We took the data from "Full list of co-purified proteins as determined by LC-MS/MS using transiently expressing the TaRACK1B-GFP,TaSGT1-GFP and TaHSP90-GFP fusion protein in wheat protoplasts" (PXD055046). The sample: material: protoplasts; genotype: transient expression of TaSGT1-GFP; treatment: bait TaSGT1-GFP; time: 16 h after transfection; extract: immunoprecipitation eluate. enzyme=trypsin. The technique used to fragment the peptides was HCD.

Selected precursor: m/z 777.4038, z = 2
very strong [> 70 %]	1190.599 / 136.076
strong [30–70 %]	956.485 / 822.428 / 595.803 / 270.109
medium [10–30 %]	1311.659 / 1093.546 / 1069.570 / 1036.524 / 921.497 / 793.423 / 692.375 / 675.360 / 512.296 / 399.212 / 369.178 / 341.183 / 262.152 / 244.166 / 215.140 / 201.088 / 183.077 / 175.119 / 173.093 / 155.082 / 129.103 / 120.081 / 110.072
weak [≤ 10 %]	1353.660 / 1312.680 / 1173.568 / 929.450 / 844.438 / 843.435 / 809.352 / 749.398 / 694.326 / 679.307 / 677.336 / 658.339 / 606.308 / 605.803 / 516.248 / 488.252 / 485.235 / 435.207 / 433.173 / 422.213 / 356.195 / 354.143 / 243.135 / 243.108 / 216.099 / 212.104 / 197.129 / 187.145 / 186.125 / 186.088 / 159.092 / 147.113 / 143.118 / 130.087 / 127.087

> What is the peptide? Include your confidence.
LEGGQLYTPAYVSR (firm)

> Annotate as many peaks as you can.
136.076 Y immonium | 175.119 y1+ | 215.140 a2+ | 243.108 int(GGQ) | 243.135 b2+ | 262.152 y2+ | 356.195 int(GGQL) | 485.235 b5+ | 692.375 y6+ | 793.423 y7+ | 956.485 y8+ | 1069.570 y9+

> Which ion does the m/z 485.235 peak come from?
The peak at m/z 485.235 belongs to b5+, i.e. the first 5 residues (LEGGQ), charge 1+.

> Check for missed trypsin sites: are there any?
Missed sites: 0.

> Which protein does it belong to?
E3 UFM1-protein ligase 1 homolog (CFC21_010139, A0A9R1DJZ6), residues 167 to 180 (shared; other genes: 2).